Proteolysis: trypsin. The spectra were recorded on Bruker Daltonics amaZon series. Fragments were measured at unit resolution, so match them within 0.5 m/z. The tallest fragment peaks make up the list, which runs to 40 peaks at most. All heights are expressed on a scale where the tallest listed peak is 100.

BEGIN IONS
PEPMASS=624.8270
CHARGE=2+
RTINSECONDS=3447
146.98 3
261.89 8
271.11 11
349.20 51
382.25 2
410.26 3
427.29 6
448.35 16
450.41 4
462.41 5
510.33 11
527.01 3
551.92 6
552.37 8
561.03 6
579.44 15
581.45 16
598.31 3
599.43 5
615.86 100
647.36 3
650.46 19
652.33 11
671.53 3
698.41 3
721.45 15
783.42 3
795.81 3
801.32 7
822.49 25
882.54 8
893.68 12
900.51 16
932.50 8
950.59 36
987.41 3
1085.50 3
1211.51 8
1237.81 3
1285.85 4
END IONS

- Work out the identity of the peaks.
  a(4) (271.11); y(3) (349.20); b(5)-NH3 (410.26); b(5) (427.29); y(4) (448.35); b(6)-H2O (510.33); y(11) 2+ (561.03); y(5) (579.44); b(7)-H2O (581.45); b(7) (599.43); precursor-H2O 2+ (615.86); y(6) (650.46); b(8)-H2O (652.33); y(7) (721.45); b(9)-H2O (783.42); y(8) (822.49); b(10)-H2O (882.54); b(10) (900.51); y(9)-H2O (932.50); y(9) (950.59); b(12)-NH3 (1085.50)

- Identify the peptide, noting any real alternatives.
  GAGIQTAAMVSDK (almost certain)

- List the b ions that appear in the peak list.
  b5, b7 and b10.